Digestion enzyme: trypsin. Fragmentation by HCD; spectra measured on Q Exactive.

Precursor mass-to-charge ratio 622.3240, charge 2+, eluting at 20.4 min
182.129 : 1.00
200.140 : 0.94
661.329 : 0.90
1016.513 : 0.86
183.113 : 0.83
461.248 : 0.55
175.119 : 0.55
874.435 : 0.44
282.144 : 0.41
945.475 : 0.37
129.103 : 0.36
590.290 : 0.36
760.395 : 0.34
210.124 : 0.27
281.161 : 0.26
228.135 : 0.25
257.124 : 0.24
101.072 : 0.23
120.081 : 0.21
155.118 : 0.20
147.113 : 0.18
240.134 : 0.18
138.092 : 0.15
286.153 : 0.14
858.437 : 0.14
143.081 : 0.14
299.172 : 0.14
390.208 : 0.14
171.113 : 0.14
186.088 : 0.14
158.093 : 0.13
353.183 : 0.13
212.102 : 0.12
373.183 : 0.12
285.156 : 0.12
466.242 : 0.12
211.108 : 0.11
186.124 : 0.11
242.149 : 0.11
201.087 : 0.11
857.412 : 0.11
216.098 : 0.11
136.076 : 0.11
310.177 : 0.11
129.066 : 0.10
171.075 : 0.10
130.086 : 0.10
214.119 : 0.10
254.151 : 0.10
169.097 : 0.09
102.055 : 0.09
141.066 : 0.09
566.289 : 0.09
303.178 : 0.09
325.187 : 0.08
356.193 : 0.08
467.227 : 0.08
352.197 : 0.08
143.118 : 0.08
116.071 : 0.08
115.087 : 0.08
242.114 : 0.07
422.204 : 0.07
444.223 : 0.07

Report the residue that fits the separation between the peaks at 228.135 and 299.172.
The separation is 71.037, consistent with alanine (A) at residue mass 71.037.

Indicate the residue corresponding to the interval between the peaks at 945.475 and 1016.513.
The separation is 71.038, consistent with alanine (A) at residue mass 71.037.

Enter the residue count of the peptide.
12 residues long.

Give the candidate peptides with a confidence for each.
QVAANVAEASQR, confident, 99%

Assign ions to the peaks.
a1 (101.072) | immonium E (102.055) | int. AA-CO (115.087) | int. AA (143.081) | int. VA-CO (143.118) | y1-NH3 (158.093) | int. VA (171.113) | y1 (175.119) | int. AN (186.088) | int. NV-CO (186.124) | a2 (200.140) | int. AE (201.087) | b2-H2O (210.124) | b2-NH3 (211.108) | int. NV (214.119) | int. SQ (216.098) | b2 (228.135) | int. VAA (242.149) | int. AAN (257.124) | b3-H2O (281.161) | b3-NH3 (282.144) | int. ANV (285.156) | y2-NH3 (286.153) | b3 (299.172) | y2 (303.178) | b4-H2O (352.197) | b4-NH3 (353.183) | int. VAAN (356.193) | y3-NH3 (373.183) | y3 (390.208) | y4-NH3 (444.223) | y4 (461.248) | b5-H2O (466.242) | b5-NH3 (467.227) | b6-NH3 (566.289) | y5 (590.290) | y6 (661.329) | y7 (760.395) | y8-NH3 (857.412) | y8 (874.435) | y9 (945.475) | y10 (1016.513)

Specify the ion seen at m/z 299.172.
m/z 299.172 corresponds to b3, i.e. the first 3 residues (QVA), charge 1+.

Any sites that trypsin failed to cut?
The peptide contains none.

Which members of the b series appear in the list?
b2 and b3.